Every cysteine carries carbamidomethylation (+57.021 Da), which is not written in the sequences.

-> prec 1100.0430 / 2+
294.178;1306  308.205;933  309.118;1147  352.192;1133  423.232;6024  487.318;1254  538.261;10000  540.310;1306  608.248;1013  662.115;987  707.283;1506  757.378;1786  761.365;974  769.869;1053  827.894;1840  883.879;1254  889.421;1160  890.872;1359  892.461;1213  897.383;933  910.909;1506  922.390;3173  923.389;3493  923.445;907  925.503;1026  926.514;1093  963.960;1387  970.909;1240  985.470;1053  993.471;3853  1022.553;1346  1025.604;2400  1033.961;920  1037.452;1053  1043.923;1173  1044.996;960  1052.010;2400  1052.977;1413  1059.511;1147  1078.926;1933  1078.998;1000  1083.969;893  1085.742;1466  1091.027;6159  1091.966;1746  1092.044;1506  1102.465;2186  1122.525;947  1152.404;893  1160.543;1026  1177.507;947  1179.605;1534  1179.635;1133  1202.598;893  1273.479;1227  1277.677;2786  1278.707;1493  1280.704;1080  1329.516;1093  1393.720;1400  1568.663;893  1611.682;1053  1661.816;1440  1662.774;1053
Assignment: TLHADPGDDPGTPNPSPEIIR - fairly high
Modified residues: none; Calculated mass: 2198.0604 Da; Mass error: +5.0 ppm; Intensity explained: 37%; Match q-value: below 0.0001; Source protein: GEM-interacting protein (Gmip, Q6PGG2); Protein positions: 648-668; Observed mass: 2198.071 Da; Order taken from the database: T1-H3, P6-D9, P10-T12, N14-R21
Peak annotations:
294.178;1306 [?]  308.205;933 [?]  309.118;1147 [?]  352.192;1133 [b3]  423.232;6024 [b4]  487.318;1254 [?]  538.261;10000 [b5]  540.310;1306 [?]  608.248;1013 [?]  662.115;987 [?]  707.283;1506 [?]  757.378;1786 [?]  761.365;974 [?]  769.869;1053 [?]  827.894;1840 [?]  883.879;1254 [?]  889.421;1160 [?]  890.872;1359 [b18-H2O(2+)]  892.461;1213 [?]  897.383;933 [?]  910.909;1506 [?]  922.390;3173 [b9]  923.389;3493 [b9+i]  923.445;907 [?]  925.503;1026 [y8]  926.514;1093 [y8+i]  963.960;1387 [?]  970.909;1240 [?]  985.470;1053 [?]  993.471;3853 [?]  1022.553;1346 [y9]  1025.604;2400 [?]  1033.961;920 [?]  1037.452;1053 [?]  1043.923;1173 [?]  1044.996;960 [?]  1052.010;2400 [?]  1052.977;1413 [?]  1059.511;1147 [?]  1078.926;1933 [?]  1078.998;1000 [?]  1083.969;893 [?]  1085.742;1466 [?]  1091.027;6159 [prec-H2O(2+)]  1091.966;1746 [?]  1092.044;1506 [?]  1102.465;2186 [?]  1122.525;947 [?]  1152.404;893 [?]  1160.543;1026 [?]  1177.507;947 [b12]  1179.605;1534 [?]  1179.635;1133 [?]  1202.598;893 [?]  1273.479;1227 [?]  1277.677;2786 [y12]  1278.707;1493 [?]  1280.704;1080 [?]  1329.516;1093 [?]  1393.720;1400 [?]  1568.663;893 [?]  1611.682;1053 [?]  1661.816;1440 [y16]  1662.774;1053 [?]

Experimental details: Taxonomy: Mus musculus. Recorded for this sample: material: spleen macrophages; health: beta-thalassemia; genotype: Hbbth3/+ (heterozygous beta1/beta2 globin deletion). Digestion was done with trypsin. Recorded on timsTOF Pro 2.